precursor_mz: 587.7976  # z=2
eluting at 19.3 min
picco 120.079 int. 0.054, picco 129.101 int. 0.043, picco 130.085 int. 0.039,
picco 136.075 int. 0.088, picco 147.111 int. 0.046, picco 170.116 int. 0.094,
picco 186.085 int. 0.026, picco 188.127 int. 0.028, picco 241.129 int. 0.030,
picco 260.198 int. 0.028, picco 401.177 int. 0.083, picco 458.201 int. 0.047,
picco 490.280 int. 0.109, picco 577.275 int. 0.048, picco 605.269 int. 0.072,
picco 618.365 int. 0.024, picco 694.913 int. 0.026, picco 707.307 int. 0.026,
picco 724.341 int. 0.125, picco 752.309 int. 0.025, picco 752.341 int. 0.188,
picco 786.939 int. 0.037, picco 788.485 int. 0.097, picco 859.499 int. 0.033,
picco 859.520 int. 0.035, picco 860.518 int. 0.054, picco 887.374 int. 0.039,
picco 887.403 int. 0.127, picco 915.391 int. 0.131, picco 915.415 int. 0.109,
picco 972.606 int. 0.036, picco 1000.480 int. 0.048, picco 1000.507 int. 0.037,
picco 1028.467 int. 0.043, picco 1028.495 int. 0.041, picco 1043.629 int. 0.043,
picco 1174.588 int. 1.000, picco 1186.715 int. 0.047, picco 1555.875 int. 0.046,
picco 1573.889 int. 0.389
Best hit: REDGFFYIK
Confidence: near certain
Next best: none
Calculated mass: 1173.5819 Da | Explained intensity: 61% | Backbone bonds with an ion: 6 of 8 | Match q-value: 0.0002 | Precursor neutral mass: 1173.581 Da | Stretches of unproven order: R1-D3
Fragment matches:
| m/z | ion |
|---|---|
| 120.079 | imm. F |
| 129.101 | y1-H2O+ |
| 130.085 | y1-NH3+ |
| 136.075 | imm. Y |
| 147.111 | y1+ |
| 260.198 | y2+ |
| 401.177 | b3+ |
| 458.201 | b4+ |
| 577.275 | a5+ |
| 605.269 | b5+ |
| 724.341 | a6+ |
| 752.341 | b6+ |
| 887.403 | a7+ |
| 915.391 | b7+ |
| 1000.480 | y8-H2O+ |
| 1028.495 | b8+ |
| 1174.588 | prec+ |

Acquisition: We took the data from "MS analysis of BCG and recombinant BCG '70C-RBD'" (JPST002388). Recorded for this sample: organism: Mycobacterium bovis BCG; medium: Sauton medium; extract: SDS-PAGE gel band, in-gel trypsin digest. Cleavage enzyme: trypsin. Data were collected on TripleTOF 5600.